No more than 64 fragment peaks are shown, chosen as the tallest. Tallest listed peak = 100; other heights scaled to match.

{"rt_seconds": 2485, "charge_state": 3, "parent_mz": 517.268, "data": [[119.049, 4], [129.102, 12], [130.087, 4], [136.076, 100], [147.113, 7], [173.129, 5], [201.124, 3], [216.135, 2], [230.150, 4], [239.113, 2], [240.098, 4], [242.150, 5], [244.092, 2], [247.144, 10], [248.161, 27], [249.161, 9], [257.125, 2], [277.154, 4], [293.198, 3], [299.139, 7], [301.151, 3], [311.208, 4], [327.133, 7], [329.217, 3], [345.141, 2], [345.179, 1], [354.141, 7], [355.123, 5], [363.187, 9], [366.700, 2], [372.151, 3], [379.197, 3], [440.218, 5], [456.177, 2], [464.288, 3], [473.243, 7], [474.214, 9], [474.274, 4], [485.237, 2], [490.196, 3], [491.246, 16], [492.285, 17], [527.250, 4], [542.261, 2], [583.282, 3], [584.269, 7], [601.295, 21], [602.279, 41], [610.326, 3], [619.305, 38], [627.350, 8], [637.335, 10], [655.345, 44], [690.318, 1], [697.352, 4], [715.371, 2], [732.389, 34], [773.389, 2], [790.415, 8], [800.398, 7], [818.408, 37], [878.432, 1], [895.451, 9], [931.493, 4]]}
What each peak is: 129.102 y(1)-H2O, 130.087 y(1)-NH3, 136.076 imm. Y, 147.113 y(1), 173.129 int SL-CO, 201.124 int SL, 216.135 b(2), 230.150 y(2)-H2O, 242.150 int IQ, 244.092 int QD, 248.161 y(2), 249.161 int LY-CO, 257.125 int QQ, 277.154 int LY, 299.139 int YY-CO, 301.151 y(5)-H2O++, 311.208 b(3)-H2O, 327.133 int YY, 329.217 b(3), 345.141 int QDT, 345.179 y(3)-H2O, 363.187 y(3), 366.700 y(6)++, 372.151 int QQD, 440.218 int LYY, 464.288 a(4), 474.214 y(4)-NH3, 474.274 b(4)-H2O, 485.237 int IQQD, 490.196 int YYY, 491.246 y(4), 492.285 b(4), 527.250 int SLYY, 601.295 y(5)-H2O, 602.279 y(5)-NH3, 619.305 y(5), 627.350 a(5), 637.335 b(5)-H2O, 655.345 b(5), 732.389 y(6), 790.415 a(6), 800.398 b(6)-H2O, 818.408 b(6), 878.432 y(7)-NH3, 895.451 y(7), 931.493 b(7)
Peptide call: KSLYYYIQQDTK, 0.99
Formula: C72H108N16O22 | Theoretical neutral mass: 1548.7824 Da | Bond coverage: 10 of 11 | Stretches of unproven order: K1-S2

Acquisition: The sample comes from Homo sapiens. Fragmentation was carried out by HCD.